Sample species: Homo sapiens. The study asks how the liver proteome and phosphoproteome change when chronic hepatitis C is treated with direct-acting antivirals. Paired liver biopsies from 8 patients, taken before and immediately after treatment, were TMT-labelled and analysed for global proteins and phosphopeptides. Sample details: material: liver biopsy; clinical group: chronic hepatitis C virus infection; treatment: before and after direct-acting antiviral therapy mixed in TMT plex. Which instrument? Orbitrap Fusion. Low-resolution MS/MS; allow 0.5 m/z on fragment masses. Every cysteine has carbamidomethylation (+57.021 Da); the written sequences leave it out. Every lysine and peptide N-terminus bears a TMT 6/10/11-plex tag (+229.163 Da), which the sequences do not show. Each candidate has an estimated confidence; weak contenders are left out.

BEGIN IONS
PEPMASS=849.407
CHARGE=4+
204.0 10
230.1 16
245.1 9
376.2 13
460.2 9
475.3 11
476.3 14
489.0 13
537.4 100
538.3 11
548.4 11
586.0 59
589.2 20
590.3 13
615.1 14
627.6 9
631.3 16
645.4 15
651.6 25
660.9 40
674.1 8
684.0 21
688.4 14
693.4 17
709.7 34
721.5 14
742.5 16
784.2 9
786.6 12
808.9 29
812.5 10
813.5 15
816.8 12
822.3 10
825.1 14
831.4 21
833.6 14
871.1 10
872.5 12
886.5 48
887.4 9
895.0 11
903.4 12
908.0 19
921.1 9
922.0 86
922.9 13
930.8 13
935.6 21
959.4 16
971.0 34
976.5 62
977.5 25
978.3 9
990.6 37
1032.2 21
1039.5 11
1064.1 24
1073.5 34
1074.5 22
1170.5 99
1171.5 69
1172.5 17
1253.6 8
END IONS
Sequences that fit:
#1 TEEPAS(+79.97)DKGSEAEAHM(+15.99)PPPFTPYVPR 55%
#2 TEEPASDKGS(+79.97)EAEAHM(+15.99)PPPFTPYVPR 40%
Observed mass: 3393.599 Da
Identified fragments, taking the likeliest candidate: 460.2 (b2); 489.0 (y8++); 537.4 (y9++); 586.0 (y10++); 589.2 (b3); 631.3 (y5); 660.9 (b15-H3PO4+++); 709.7 (b16-H3PO4+++); 786.6 (b11-H3PO4++); 825.1 (precursor-H3PO4++++); 871.1 (b12++); 886.5 (b13-H3PO4++); 935.6 (b13++); 959.4 (y8-NH3); 971.0 (b14++); 976.5 (y8); 977.5 (y8 13C); 990.6 (b15-H3PO4++); 1039.5 (b15++ or b7); 1064.1 (b16-H3PO4++); 1073.5 (y9); 1074.5 (y9 13C); 1170.5 (y10); 1171.5 (y10 13C)